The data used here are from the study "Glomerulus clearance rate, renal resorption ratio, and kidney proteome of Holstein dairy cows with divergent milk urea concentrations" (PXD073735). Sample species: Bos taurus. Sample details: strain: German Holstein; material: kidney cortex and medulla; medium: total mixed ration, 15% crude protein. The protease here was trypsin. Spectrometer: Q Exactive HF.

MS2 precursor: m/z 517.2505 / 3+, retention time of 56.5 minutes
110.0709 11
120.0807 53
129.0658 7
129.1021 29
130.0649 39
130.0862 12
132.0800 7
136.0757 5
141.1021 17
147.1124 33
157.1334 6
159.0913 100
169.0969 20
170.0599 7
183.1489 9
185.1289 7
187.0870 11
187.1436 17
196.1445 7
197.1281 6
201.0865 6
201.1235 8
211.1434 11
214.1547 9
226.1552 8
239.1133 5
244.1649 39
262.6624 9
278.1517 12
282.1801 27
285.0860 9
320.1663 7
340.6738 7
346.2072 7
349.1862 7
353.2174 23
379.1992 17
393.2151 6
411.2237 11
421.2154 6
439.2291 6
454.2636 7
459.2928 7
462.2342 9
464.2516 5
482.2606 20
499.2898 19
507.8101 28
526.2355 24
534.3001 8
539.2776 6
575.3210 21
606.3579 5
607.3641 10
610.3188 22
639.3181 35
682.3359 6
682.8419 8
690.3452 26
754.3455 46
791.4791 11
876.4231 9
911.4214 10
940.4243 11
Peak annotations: 147.1124 = y1 +K | 278.1517 = y2 +M | 379.1992 = y3 +T | 526.2355 = y4 +M(ox) | 639.3181 = y5 +L | 320.1663 = y5(2+) | 754.3455 = y6 +D | 940.4243 = y7 +W | 169.0969 = b2 +AP | 282.1801 = b3 +L | 353.2174 = b4 +A | 482.2606 = b5 +E | 610.3188 = b6 +Q | 911.4214 = b8 +WD | 129.1021 = y1-H2O | 130.0862 = y1-NH3 | 462.2342 = y4-CH4SO | 575.3210 = y5-CH4SO | 690.3452 = y6-CH4SO | 876.4231 = y7-CH4SO | 464.2516 = b5-H2O | 141.1021 = a2 | 454.2636 = a5 | 157.1334 = int LA-CO | 183.1489 = int PL-CO | 185.1289 = int LA | 201.0865 = int AE | 211.1434 = int PL | 411.2237 = int PLAE | 539.2776 = int PLAEQ | 159.0913 = immonium W
Sequences that fit:
#1 APLAEQWDLM(ox)TMK, very high, 99%
Explained intensity: 60% | Backbone bonds with an ion: 11 of 12 | Order not shown by the fragments: A1-P2